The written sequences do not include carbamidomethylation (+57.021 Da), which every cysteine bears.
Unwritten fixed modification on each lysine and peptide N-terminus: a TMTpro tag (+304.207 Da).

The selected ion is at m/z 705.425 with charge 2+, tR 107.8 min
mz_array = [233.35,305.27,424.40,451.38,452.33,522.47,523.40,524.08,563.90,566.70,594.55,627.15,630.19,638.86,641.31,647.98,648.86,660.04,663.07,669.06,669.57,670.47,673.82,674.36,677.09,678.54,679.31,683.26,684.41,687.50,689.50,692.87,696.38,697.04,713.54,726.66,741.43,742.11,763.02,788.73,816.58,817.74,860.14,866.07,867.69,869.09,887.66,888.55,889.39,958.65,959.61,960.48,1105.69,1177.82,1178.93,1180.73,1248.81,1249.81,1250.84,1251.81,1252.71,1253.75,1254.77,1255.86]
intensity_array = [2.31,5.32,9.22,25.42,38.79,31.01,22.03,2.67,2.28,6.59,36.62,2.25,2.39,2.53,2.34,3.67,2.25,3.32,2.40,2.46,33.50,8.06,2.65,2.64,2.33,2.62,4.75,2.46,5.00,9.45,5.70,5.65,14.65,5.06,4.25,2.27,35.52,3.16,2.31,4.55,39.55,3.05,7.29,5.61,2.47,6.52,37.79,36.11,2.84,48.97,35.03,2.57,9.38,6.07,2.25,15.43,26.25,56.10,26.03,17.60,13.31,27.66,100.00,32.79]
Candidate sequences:
1. FAAFFAK (confidence 0.99)
PTMs: only the fixed ones; Formula: C58[13C]14H106N10[15N]4O14; Cleavages seen: 6 of 6; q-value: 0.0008; Protein match: Exocyst complex component 4 (Exoc4, O35382); Specificity: one end was not made by the enzyme
Peak labels:
424.40 → a1
451.38 → y1
452.33 → b1
522.47 → y2
523.40 → b2
594.55 → b3
669.57 → y3
670.47 → y3 isotope
696.38 → precursor-H2O²⁺
713.54 → a4
741.43 → b4
816.58 → y4
817.74 → y4 isotope
887.66 → y5
958.65 → y6

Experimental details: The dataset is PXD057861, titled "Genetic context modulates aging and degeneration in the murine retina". The sample was obtained from Mus musculus. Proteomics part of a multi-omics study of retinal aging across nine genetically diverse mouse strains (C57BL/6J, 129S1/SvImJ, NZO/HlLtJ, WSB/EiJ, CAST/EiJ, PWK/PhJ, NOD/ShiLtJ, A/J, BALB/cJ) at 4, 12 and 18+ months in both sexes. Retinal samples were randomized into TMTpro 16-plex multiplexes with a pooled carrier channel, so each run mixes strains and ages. Experimental condition: material: retina; mixed conditions: nine mouse strains at 4, 12 and 18 months, both sexes, plus pooled carrier channel. Proteins were digested with trypsin. Fragmentation by CID; spectra measured on Orbitrap Eclipse. Fragments were measured at unit resolution, so match them within 0.5 m/z.